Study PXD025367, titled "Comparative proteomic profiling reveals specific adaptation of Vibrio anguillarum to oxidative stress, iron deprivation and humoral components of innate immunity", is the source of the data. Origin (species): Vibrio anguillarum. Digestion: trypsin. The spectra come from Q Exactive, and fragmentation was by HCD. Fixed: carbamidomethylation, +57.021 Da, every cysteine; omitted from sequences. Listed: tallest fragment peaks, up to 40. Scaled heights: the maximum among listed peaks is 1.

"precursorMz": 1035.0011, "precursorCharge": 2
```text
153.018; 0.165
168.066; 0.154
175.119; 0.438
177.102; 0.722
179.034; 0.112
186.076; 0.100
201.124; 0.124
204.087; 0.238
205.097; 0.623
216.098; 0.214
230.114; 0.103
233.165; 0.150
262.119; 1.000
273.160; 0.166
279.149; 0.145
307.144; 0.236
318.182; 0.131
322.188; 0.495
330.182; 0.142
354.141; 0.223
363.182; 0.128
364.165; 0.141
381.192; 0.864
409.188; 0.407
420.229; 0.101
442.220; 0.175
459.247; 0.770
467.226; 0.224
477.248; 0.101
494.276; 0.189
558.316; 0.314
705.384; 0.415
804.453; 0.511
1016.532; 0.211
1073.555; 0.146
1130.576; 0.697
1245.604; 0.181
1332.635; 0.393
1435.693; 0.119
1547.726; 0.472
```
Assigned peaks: y1 175.119; y2 322.188; y3 459.247; y4 558.316; y5 705.384; y6 804.453; y8 1016.532; y9 1073.555; y10 1130.576; y11 1245.604; y12 1332.635; y14 1547.726; b2 205.097; b3 262.119; b4 409.188; y3-NH3 442.220; a2 177.102; a4 381.192; internal IS 201.124; internal SQ 216.098; internal GFI 318.182
Candidate peptides:
#1 GFGFISQSN[Deamidated]GGPDVFVHFR | 0.99
Mods: deamidation on N9
Elemental formula: C96H133N25O27
Theoretical neutral mass: 2067.9803 Da
Mass error: +3.6 ppm
Explained intensity: 76%
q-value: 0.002
Protein's organism: Vibrio anguillarum
Observed mass: 2067.988 Da